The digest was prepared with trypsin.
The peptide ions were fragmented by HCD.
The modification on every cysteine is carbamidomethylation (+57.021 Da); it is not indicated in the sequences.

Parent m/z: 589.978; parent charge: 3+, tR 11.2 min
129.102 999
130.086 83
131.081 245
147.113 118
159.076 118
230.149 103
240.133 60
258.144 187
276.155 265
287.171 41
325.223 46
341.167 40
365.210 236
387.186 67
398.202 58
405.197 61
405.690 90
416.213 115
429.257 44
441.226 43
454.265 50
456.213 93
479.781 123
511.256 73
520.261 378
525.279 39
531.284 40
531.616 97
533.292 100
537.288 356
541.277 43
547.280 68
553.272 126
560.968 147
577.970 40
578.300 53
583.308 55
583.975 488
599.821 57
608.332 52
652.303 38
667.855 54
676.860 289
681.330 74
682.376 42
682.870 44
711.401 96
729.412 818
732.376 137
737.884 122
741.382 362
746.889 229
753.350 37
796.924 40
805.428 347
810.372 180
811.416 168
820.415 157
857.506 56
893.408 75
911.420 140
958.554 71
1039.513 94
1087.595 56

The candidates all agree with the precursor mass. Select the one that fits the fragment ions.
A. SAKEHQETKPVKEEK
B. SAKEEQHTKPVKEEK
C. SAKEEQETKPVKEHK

A, peptide SAKEHQETKPVKEEK.

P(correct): 99%
Annotated peaks: 147.113 -> y1 +K, 276.155 -> y2 +E, 405.197 -> y3 +E, 533.292 -> y4 +K, 729.412 -> y6 +PV, 365.210 -> y6++, 857.506 -> y7 +K, 429.257 -> y7++, 958.554 -> y8 +T, 479.781 -> y8++, 1087.595 -> y9 +E, 608.332 -> y10++ +Q, 676.860 -> y11++ +H, 741.382 -> y12++ +E, 805.428 -> y13++ +K, 537.288 -> y13+++, 560.968 -> y14+++ +A, 159.076 -> b2 +SA, 287.171 -> b3 +K, 416.213 -> b4 +E, 553.272 -> b5 +H, 681.330 -> b6 +Q, 341.167 -> b6++, 810.372 -> b7 +E, 405.690 -> b7++, 911.420 -> b8 +T, 456.213 -> b8++, 1039.513 -> b9 +K, 520.261 -> b9++, 746.889 -> b13++, 811.416 -> b14++ +E, 129.102 -> y1-H2O, 130.086 -> y1-NH3, 258.144 -> y2-H2O, 387.186 -> y3-H2O, 711.401 -> y6-H2O, 599.821 -> y10-NH3++, 667.855 -> y11-H2O++, 732.376 -> y12-H2O++, 398.202 -> b4-H2O, 893.408 -> b8-H2O, 511.256 -> b9-H2O++, 737.884 -> b13-H2O++, 131.081 -> a2, 525.279 -> a5, 583.975 -> precursor-H2O+++, 230.149 -> int. TK, 325.223 -> int. KPV, 454.265 -> int. PVKE, 583.308 -> int. PVKEE